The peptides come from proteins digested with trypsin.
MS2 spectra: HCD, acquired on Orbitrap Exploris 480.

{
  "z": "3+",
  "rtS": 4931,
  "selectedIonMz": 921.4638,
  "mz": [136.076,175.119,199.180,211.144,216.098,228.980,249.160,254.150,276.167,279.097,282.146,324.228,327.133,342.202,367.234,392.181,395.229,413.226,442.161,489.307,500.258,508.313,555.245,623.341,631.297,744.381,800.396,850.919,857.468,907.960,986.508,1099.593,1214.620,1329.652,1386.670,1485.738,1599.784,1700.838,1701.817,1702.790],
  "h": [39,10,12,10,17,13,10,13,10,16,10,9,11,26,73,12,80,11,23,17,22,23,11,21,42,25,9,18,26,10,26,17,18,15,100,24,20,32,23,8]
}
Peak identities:
| m/z | ion |
|---|---|
| 175.119 | y1 |
| 276.167 | y2 |
| 413.226 | y3 |
| 500.258 | y4 |
| 631.297 | y5 |
| 744.381 | y6 |
| 857.468 | y7 |
| 986.508 | y8 |
| 1099.593 | y9 |
| 1214.620 | y10 |
| 1329.652 | y11 |
| 1386.670 | y12 |
| 1485.738 | y13 |
| 1599.784 | y14 |
| 800.396 | y14^2 |
| 1700.838 | y15 |
| 850.919 | y15^2 |
| 282.146 | b3 |
| 395.229 | b4 |
| 508.313 | b5 |
| 623.341 | b6 |
| 254.150 | a3 |
| 367.234 | a4 |
| 216.098 | internal TN |
| 279.097 | internal DY |
| 327.133 | internal YY |
| 342.202 | internal ILD |
| 392.181 | internal LDY |
| 442.161 | internal DYY |
| 555.245 | internal LDYY |
| 136.076 | imm(Y) |
Peptide call: (pyro)-QGIILDYYITNVGDDLELIMSHTR
Match probability: 99%
Competing matches: nothing close
Mods: cyclisation to pyroglutamate on the N-terminus
Chemical formula: C123H192N30O40S
Cleavages seen: 19 of 23
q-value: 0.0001
Neutral mass: 2761.370 Da
Order not shown by the fragments: Q1-I3, Y7-I9